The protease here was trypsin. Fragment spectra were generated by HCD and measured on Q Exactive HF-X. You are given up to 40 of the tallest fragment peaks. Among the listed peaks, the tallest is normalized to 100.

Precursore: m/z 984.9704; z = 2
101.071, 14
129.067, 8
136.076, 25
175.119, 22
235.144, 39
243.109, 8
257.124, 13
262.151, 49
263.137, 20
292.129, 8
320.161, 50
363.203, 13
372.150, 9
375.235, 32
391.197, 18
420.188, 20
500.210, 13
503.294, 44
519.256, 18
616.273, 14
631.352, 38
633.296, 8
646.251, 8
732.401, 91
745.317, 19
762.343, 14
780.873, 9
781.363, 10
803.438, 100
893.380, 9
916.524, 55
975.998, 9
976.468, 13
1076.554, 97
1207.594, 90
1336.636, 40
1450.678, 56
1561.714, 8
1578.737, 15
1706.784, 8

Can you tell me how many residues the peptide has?
17 residues.

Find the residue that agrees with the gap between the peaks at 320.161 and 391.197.
The difference is 71.036, which corresponds to alanine (A), residue mass 71.037.

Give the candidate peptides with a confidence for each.
VYGAQNEMC(+57.02)LATQQLSR
Reliability: firm, 99%

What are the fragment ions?
y(1) 175.119, y(2) 262.151, y(3) 375.235, y(4) 503.294, y(5) 631.352, y(6) 732.401, y(7) 803.438, y(8) 916.524, y(9) 1076.554, y(10) 1207.594, y(11) 1336.636, y(12) 1450.678, y(13) 1578.737, y(15) 1706.784, b(2) 263.137, b(3) 320.161, b(4) 391.197, b(5) 519.256, b(6) 633.296, b(7) 762.343, b(8) 893.380, y(13)-NH3 1561.714, y(13)-H2O 2+ 780.873, y(13)-NH3 2+ 781.363, b(6)-NH3 616.273, b(7)-NH3 745.317, a(2) 235.144, a(4) 363.203, int. GA 129.067, int. QN 243.109, int. QQ 257.124, int. YGA 292.129, int. QNE 372.150, int. YGAQ 420.188, Q immonium 101.071, Y immonium 136.076

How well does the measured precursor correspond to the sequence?
The error is +3.5 ppm relative to the theoretical m/z of 984.9669.

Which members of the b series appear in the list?
b2, b3, b4, b5, b6, b7 and b8.